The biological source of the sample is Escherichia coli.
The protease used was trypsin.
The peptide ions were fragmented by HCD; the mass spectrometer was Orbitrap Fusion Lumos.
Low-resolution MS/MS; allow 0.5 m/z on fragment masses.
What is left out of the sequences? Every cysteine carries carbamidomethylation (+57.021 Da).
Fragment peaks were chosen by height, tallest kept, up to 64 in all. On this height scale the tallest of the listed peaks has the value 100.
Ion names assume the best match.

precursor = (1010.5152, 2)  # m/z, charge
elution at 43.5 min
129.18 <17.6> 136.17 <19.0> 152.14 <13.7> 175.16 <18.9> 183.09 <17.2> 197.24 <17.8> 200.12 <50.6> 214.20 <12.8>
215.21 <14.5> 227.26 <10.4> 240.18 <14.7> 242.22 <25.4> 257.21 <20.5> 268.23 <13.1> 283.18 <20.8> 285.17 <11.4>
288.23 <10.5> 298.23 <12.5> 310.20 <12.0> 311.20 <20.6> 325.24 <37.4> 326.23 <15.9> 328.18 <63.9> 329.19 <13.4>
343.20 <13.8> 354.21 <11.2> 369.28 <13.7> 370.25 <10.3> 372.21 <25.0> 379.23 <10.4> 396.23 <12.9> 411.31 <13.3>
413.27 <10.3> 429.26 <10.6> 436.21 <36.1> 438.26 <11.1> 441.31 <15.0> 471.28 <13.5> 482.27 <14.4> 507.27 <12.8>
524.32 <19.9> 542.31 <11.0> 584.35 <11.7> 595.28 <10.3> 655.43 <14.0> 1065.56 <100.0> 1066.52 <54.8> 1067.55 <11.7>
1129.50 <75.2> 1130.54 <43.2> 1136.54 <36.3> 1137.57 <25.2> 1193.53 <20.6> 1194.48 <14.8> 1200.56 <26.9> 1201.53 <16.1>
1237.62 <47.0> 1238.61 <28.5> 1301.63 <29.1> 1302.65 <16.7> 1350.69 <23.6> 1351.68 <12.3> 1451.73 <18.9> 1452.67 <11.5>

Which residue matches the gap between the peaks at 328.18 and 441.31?
The gap equals 113.13 and corresponds to leucine or isoleucine (L/I), which has a residue mass of 113.08.

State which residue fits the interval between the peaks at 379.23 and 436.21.
Measured gap 56.98 versus residue mass 57.02: a match to glycine (G).

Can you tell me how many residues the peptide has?
Residue count: 19.

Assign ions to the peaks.
y1 at 175.16; y3 at 379.23; y4 at 436.21; y11 at 1193.53; b2 at 200.12; b3 at 328.18; b4 at 441.31; b5 at 542.31; b6 at 655.43; b11 at 1200.56; b12 at 1301.63; b2-NH3 at 183.09; b3-H2O at 310.20; b3-NH3 at 311.20; b5-H2O at 524.32; a4 at 413.27; y11 isotope at 1194.48; b11 isotope at 1201.53; b12 isotope at 1302.65

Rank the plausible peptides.
* AQQLTLTAPEM(+15.99)TALVGGM(+15.99)R 99%

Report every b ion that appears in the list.
b2, b3, b4, b5, b6, b11 and b12.